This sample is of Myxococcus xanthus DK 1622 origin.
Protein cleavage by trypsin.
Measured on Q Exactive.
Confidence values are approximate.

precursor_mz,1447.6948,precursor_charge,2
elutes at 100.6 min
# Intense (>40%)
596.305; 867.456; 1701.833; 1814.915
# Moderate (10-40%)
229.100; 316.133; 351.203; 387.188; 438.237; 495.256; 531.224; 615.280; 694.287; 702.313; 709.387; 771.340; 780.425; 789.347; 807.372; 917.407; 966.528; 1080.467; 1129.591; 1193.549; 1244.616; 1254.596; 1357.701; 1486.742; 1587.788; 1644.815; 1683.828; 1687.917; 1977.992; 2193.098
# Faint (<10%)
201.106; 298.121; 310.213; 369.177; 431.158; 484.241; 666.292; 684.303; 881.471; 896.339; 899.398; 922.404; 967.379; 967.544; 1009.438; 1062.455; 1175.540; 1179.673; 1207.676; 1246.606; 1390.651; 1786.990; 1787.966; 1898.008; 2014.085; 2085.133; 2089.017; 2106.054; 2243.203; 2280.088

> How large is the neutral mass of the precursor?
Mass (neutral) 2893.375 Da, computed as (m/z − 1.00728) × 2.

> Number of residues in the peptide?
28 residues.

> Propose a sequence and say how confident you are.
{"IASDPMSSQYLGGTEIDYVSAITGSGFK": "99%"}

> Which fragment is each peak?
201.106 internal PM-28; 229.100 internal PM; 298.121 internal PMS-18; 316.133 internal PMS; 351.203 y3; 369.177 b4-18; 387.188 b4; 431.158 internal SDPM; 438.237 y4; 484.241 b5; 495.256 y5; 531.224 internal PMSSQ; 596.305 y6; 615.280 b6; 684.303 b7-18; 694.287 internal PMSSQY; 702.313 b7; 709.387 y7; 771.340 b8-18; 780.425 y8; 789.347 b8; 867.456 y9; 899.398 b9-18; 917.407 b9; 966.528 y10; 1062.455 b10-18; 1080.467 b10; 1129.591 y11; 1175.540 b11-18; 1193.549 b11; 1244.616 y12; 1254.596 y24^2; 1357.701 y13; 1486.742 y14; 1587.788 y15; 1644.815 y16; 1683.828 y17-18; 1701.833 y17; 1814.915 y18; 1977.992 y19; 2089.017 y20-17; 2106.054 y20; 2280.088 y22

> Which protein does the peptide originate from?
HesB/YadR/YfhF family protein (MXAN_2589, Q1D965), residues 63 to 90.

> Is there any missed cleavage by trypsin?
Count: 0.

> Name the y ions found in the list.
y3, y4, y5, y6, y7, y8, y9, y10, y11, y12, y13, y14, y15, y16, y17, y18, y19, y20, y22 and y24.

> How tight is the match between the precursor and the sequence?
A theoretical m/z of 1447.6919 puts the error at +2.0 ppm.